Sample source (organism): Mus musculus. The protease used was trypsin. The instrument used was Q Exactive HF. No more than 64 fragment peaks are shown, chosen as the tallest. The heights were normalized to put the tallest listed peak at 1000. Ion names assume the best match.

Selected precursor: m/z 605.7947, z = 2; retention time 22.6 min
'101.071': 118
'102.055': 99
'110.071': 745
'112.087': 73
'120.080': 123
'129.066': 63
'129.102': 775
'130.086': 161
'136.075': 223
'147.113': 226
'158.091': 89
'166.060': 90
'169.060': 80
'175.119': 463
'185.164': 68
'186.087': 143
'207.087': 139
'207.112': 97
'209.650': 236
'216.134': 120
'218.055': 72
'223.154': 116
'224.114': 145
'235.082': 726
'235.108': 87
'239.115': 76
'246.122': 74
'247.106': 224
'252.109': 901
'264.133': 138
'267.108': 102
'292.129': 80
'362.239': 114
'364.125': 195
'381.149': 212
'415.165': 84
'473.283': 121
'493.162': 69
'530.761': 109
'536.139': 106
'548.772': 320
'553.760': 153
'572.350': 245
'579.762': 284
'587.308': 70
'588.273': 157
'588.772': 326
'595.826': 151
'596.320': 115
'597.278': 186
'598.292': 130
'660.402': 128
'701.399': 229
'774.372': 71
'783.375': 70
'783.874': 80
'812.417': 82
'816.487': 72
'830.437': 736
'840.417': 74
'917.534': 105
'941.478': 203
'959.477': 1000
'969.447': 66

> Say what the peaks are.
m/z 959.477: y(8)
m/z 252.109: b(2)
m/z 110.071: H immonium
m/z 830.437: y(7)
m/z 235.082: b(2)-NH3
m/z 175.119: y(1)
m/z 548.772: y(9)^2
m/z 572.350: y(5)
m/z 701.399: y(6)
m/z 381.149: b(3)
m/z 364.125: b(3)-NH3
m/z 597.278: prec-NH3^2
m/z 224.114: a(2)
m/z 186.087: internal NA
m/z 473.283: y(4)
m/z 267.108: internal HE
m/z 102.055: E immonium
m/z 158.091: y(1)-NH3
m/z 812.417: y(7)-H2O
m/z 239.115: internal HE-CO
m/z 112.087: R-NH3 immonium
m/z 493.162: b(4)-NH3

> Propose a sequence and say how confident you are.
NHEEEVNALR (high, 99%)